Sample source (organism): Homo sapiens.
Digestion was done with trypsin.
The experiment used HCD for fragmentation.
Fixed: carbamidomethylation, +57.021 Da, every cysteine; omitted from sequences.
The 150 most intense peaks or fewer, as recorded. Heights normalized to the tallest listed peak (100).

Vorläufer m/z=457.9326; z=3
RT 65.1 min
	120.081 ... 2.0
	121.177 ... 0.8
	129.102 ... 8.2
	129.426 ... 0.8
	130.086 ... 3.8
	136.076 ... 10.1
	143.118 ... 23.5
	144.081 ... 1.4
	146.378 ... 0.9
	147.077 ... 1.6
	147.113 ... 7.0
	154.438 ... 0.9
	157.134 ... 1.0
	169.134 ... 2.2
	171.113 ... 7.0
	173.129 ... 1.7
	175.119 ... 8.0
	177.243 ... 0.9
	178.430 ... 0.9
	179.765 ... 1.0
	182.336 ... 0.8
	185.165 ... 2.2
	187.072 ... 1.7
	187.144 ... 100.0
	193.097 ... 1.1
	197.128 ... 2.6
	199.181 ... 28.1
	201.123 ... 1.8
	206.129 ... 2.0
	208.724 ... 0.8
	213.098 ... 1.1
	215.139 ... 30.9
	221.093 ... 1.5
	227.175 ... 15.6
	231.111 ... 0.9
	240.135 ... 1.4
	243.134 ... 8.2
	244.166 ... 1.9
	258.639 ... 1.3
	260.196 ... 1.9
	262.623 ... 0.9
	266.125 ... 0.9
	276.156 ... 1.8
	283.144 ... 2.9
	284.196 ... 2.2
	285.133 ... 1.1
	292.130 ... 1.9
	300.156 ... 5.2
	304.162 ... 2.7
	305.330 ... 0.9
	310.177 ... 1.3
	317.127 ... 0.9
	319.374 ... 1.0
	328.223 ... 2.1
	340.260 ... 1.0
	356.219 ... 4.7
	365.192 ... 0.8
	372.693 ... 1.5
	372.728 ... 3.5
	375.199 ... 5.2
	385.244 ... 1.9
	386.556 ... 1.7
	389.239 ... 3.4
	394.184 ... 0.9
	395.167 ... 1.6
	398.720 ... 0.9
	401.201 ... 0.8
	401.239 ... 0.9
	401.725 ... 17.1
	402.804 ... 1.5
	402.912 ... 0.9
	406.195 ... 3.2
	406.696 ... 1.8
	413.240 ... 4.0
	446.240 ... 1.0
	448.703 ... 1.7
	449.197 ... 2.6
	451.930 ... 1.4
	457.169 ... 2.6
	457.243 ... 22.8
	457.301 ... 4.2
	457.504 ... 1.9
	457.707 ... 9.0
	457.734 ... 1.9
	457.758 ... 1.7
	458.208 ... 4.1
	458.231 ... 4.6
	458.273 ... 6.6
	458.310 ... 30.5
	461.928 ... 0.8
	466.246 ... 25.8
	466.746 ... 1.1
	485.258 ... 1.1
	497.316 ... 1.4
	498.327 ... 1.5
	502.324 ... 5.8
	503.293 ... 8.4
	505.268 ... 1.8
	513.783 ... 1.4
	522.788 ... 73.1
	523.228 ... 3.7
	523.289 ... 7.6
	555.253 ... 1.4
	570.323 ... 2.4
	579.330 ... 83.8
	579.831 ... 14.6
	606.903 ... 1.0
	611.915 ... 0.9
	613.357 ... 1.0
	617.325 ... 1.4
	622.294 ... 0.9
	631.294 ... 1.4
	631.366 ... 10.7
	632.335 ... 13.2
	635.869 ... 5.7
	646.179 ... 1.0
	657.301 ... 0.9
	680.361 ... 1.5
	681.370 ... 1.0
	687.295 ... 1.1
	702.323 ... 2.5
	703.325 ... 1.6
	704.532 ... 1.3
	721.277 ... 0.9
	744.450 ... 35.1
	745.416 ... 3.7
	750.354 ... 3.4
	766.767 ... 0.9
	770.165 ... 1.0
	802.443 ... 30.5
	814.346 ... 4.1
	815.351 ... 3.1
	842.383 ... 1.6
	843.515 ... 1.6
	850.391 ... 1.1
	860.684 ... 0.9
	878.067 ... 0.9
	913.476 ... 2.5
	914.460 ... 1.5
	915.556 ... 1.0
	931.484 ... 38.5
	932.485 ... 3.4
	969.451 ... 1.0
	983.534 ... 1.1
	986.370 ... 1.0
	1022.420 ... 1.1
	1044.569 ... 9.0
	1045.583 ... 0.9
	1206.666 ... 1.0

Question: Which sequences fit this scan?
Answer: TLILEGLEKAER [99%]

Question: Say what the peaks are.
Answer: 143.118 = internal GL-28; 171.113 = internal GL; 175.119 = y(1); 187.072 = internal EG; 187.144 = a(2); 197.128 = b(2)-18; 199.181 = internal LI-28; 215.139 = b(2); 227.175 = internal LI; 243.134 = internal LE; 300.156 = internal LEG; 304.162 = y(2); 328.223 = b(3); 340.260 = internal LIL; 356.219 = internal ILE; 375.199 = y(3); 386.556 = y(10)^3+; 401.725 = y(7)^2+; 413.240 = internal ILEG; 451.930 = prec-18^3+; 466.246 = y(8)^2+; 466.746 = y(8)^2+ 13C; 503.293 = y(4); 513.783 = y(9)-18^2+; 522.788 = y(9)^2+; 523.289 = y(9)^2+ 13C; 570.323 = y(10)-18^2+; 579.330 = y(10)^2+; 579.831 = y(10)^2+ 13C; 632.335 = y(5); 635.869 = y(11)^2+; 745.416 = y(6); 802.443 = y(7); 913.476 = y(8)-18; 914.460 = y(8)-17; 931.484 = y(8); 932.485 = y(8) 13C; 1044.569 = y(9)